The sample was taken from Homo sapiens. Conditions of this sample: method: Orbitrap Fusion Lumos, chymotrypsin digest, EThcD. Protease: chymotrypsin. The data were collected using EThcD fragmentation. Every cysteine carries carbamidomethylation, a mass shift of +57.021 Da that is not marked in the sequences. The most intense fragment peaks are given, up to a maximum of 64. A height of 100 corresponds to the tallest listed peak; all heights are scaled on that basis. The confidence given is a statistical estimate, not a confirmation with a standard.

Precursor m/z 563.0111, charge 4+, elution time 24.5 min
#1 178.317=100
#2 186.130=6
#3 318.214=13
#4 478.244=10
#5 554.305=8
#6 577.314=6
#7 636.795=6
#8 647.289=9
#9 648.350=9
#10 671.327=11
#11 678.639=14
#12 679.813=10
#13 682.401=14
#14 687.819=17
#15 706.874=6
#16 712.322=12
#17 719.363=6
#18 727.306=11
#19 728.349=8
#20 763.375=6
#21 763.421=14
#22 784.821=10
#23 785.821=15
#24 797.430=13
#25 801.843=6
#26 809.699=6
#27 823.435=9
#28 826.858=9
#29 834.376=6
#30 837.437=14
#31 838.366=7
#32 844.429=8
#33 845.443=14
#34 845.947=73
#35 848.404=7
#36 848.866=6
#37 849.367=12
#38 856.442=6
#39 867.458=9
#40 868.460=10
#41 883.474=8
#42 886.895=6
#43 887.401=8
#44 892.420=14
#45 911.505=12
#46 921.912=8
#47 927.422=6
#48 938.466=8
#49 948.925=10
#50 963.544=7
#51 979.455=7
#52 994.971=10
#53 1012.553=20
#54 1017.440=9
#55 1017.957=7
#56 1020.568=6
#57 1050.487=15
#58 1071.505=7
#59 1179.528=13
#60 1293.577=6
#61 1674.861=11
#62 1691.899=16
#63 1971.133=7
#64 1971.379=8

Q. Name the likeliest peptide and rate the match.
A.
- AKTCVADESAENCDKSLHTL [99%]

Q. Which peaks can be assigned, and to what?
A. c3 (318.21) | c4 (478.24) | z5 (554.31) | c5 (577.31) | c12^2 (647.29) | c6 (648.35) | c18^3 (678.64) | z12^2 (679.81) | z6 (682.40) | y12^2 (687.82) | c19^3 (712.32) | c13^2 (727.31) | c7 (763.38) | c14^2 (784.82) | z7 (797.43) | z14^2 (801.84) | c15^2 (848.87) | z16^2 (886.90) | z16^2+i (887.40) | c8 (892.42) | c17^2 (948.93) | c9 (979.46) | c10 (1050.49) | z9 (1071.51) | c11 (1179.53) | c12 (1293.58)

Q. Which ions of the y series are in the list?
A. y12.

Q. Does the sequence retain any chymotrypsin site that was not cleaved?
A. 1: after L17.

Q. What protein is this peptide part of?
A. Albumin (ALB, P02768), residues 74 to 93.

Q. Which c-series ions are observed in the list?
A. c3, c4, c5, c6, c7, c8, c9, c10, c11, c12, c13, c14, c15, c17, c18 and c19.